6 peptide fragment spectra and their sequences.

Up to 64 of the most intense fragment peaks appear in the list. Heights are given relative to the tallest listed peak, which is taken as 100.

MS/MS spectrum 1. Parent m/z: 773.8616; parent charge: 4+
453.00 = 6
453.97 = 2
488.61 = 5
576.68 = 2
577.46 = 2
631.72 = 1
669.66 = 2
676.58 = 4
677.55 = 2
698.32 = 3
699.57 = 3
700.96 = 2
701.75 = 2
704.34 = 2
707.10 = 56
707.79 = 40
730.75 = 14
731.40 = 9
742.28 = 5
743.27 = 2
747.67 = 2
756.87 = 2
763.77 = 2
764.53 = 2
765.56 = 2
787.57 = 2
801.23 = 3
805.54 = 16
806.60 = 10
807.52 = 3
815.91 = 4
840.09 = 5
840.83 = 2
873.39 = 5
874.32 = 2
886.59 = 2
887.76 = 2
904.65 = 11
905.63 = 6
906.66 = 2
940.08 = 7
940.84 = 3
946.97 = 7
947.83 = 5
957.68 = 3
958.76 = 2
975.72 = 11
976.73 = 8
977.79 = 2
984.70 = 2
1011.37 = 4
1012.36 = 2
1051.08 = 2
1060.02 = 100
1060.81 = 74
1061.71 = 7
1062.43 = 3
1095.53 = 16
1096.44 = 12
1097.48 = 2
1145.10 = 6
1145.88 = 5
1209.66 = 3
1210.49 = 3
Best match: FEDGGAVEVAPEFDFSLEAVHSIAM(ox)SGHK
Match probability: 90%
Other candidates: -
Chemical formula: C137H202N34O46S
Calculated mass: 3091.4233 Da
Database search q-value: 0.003
Annotated peaks: 707.10 y(19)(3+); 805.54 b(8); 730.75 y(20)(3+); 975.72 b(10); 904.65 b(9); 806.60 b(8)+i; 976.73 b(10)+i; 905.63 b(9)+i; 742.28 y(14)(2+); 676.58 b(7); 1011.37 y(18)(2+); 957.68 b(10)-18; 787.57 b(8)-18; 958.76 b(10)-18+i; 677.55 b(7)+i

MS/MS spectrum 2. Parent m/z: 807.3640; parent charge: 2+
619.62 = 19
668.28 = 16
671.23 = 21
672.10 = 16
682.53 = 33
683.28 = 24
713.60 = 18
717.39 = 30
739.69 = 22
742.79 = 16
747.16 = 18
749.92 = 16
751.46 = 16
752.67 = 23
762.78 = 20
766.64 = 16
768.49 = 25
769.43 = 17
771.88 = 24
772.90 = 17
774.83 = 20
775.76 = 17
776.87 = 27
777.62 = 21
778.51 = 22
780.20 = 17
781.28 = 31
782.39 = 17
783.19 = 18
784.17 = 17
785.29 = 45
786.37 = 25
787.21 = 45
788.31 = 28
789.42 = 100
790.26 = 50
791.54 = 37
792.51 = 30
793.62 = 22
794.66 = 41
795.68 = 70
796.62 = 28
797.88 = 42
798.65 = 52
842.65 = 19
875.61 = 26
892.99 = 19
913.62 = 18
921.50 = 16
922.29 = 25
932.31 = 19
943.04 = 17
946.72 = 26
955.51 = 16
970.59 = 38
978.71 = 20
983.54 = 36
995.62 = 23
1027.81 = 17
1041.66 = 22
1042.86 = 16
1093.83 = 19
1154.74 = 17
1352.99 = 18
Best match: DEEFFAANASAQASR
Match probability: 90%
Other candidates: -
Chemical formula: C68H100N20O26
Calculated mass: 1612.7118 Da
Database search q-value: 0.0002
Annotated peaks: 798.65 parent-18(2+); 875.61 y(9); 668.28 b(5); 749.92 y(14)(2+)

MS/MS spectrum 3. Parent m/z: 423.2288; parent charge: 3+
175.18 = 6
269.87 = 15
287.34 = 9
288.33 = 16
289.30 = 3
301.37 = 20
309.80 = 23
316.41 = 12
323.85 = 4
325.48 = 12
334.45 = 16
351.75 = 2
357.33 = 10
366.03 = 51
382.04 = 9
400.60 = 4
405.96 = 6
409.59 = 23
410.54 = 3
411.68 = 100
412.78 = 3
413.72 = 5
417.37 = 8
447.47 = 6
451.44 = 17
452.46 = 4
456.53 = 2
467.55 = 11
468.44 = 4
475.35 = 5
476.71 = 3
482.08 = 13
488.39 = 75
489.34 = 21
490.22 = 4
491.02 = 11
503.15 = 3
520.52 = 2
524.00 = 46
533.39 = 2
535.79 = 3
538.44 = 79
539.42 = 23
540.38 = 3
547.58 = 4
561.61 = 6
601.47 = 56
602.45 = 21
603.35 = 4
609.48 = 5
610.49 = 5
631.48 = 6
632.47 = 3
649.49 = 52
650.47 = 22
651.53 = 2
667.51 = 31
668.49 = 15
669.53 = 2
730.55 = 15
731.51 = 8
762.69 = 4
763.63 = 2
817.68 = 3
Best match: KVEMIESYLR
Match probability: 99%
Other candidates: -
Chemical formula: C56H94N14O17S
Calculated mass: 1266.6642 Da
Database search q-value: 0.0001
Annotated peaks: 538.44 y(4); 488.39 b(4); 601.47 b(5); 366.03 b(6)(2+); 667.51 y(5); 409.59 b(7)(2+); 539.42 y(4)+i; 602.45 b(5)+i; 489.34 b(4)+i; 301.37 b(5)(2+); 451.44 y(3); 334.45 y(5)(2+); 288.33 y(2); 730.55 b(6); 269.87 y(4)(2+); 668.49 y(5)+i; 482.08 b(8)-18(2+); 325.48 y(5)-18(2+); 491.02 b(8)(2+); 357.33 b(3); 382.04 y(6)-18(2+); 417.37 parent-18(3+); 731.51 b(6)+i; 175.18 y(1); 547.58 b(9)(2+); 452.46 y(3)+i; 817.68 b(7); 456.53 y(7)(2+)

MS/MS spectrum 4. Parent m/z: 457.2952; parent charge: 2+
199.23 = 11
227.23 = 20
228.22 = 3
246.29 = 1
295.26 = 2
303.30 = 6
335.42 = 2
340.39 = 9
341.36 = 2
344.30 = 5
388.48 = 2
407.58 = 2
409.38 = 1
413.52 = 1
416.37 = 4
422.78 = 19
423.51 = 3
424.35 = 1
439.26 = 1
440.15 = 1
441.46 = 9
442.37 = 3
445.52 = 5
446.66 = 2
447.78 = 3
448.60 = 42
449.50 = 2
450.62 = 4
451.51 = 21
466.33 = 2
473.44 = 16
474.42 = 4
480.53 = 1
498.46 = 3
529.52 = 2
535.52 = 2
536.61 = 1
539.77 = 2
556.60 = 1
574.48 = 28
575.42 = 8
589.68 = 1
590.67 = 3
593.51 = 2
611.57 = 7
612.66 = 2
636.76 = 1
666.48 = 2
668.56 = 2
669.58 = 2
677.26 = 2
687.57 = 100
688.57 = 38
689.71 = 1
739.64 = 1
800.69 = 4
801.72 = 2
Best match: ILLTGLGAR
Match probability: 99%
Other candidates: -
Chemical formula: C41H76N12O11
Calculated mass: 912.5757 Da
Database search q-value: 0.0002
Annotated peaks: 687.57 y(7); 448.60 parent-18(2+); 688.57 y(7)+i; 574.48 y(6); 227.23 b(2); 473.44 y(5); 199.23 a(2); 340.39 b(3); 441.46 b(4); 575.42 y(6)+i; 611.57 b(6); 303.30 y(3); 344.30 y(7)(2+); 800.69 y(8); 416.37 y(4); 474.42 y(5)+i; 498.46 b(5); 423.51 b(4)-18; 442.37 b(4)+i; 801.72 y(8)+i; 669.58 y(7)-18; 612.66 b(6)+i

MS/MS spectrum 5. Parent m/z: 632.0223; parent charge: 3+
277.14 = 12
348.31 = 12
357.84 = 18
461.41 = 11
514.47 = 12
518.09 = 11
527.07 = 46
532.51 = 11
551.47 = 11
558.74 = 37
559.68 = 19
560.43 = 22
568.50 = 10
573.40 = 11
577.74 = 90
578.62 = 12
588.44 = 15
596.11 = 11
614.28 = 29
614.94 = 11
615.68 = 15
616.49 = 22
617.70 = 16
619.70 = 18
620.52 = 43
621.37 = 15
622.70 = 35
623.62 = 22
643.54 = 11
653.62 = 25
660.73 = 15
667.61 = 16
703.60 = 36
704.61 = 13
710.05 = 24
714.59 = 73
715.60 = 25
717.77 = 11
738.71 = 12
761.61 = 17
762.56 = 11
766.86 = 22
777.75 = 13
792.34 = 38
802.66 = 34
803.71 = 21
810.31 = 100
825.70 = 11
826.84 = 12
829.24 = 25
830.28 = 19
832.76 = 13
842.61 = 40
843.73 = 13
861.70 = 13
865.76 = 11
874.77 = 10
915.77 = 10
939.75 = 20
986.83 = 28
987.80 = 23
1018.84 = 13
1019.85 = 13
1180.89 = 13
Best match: QIVNLVASNIQPLQSGGR
Match probability: 99%
Other candidates: -
Chemical formula: C81H140N26O26
Calculated mass: 1893.0432 Da
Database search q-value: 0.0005
Annotated peaks: 714.59 y(7); 527.07 b(10)(2+); 842.61 y(8); 715.60 y(7)+i; 939.75 b(9); 667.61 b(6); 1180.89 b(11); 843.73 y(8)+i; 777.75 y(15)(2+); 738.71 b(7); 551.47 b(5)-17; 518.09 b(10)-18(2+); 825.70 b(8); 568.50 b(5)

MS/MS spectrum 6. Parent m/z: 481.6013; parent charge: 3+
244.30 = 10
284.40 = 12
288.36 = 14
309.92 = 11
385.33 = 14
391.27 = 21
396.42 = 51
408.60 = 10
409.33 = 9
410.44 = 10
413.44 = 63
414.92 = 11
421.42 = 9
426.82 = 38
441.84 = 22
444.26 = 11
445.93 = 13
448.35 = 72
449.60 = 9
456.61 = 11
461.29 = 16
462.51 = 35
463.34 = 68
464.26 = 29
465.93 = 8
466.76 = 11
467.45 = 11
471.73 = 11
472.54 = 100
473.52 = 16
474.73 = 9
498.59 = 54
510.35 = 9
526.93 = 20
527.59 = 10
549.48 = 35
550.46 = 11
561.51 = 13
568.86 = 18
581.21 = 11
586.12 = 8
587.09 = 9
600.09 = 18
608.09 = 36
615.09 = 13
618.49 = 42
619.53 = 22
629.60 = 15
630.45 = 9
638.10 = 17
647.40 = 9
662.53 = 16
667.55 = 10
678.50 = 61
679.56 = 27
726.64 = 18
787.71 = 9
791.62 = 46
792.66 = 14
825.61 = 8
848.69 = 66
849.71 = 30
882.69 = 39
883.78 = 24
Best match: VGEVVEIVGLGDTR
Match probability: 90%
Other candidates: -
Chemical formula: C62H107N17O22
Calculated mass: 1441.7777 Da
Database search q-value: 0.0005
Annotated peaks: 448.35 y(4); 413.44 b(8)(2+); 498.59 b(10)(2+); 618.49 y(6); 882.69 b(9); 883.78 b(9)+i; 441.84 b(9)(2+); 619.53 y(6)+i; 391.27 y(3); 526.93 b(11)(2+); 726.64 b(7); 385.33 b(4); 561.51 y(5); 825.61 b(8)

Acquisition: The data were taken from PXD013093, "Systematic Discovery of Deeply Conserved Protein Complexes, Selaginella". Organism: Selaginella moellendorffii. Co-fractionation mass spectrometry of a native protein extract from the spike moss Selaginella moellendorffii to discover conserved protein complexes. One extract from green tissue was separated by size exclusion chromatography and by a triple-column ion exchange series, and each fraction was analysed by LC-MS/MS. Digestion enzyme: trypsin. MS/MS acquired on Orbitrap Fusion Lumos. MS2 resolution: low (0.5 m/z tolerance).